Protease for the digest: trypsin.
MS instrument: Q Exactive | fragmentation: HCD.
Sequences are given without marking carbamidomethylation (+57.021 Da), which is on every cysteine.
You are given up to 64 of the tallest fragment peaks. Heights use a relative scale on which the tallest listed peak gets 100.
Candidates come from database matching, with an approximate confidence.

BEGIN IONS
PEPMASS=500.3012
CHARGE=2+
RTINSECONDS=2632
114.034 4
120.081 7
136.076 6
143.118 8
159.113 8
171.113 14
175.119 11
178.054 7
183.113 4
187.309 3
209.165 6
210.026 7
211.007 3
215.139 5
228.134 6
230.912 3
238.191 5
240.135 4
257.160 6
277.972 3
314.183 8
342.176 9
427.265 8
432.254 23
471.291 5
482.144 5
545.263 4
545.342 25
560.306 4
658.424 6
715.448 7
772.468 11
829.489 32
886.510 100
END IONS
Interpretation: IGGGGLIGSLR
Confidence: firm, 99%
Modifications: none
Formula: C43H78N14O13
Calculated monoisotopic mass: 998.5873 Da
Precursor mass error: +0.6 ppm
Bond coverage: 8 of 10
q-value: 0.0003
Measured neutral mass: 998.588 Da
Order not shown by the fragments: G8-L10
Ions assigned: y1 (175.119), y4 (432.254), y5 (545.342), y6 (658.424), y7 (715.448), y8 (772.468), y9 (829.489), y10 (886.510), b2 (171.113), b3 (228.134), b5 (342.176), a2 (143.118), a5 (314.183)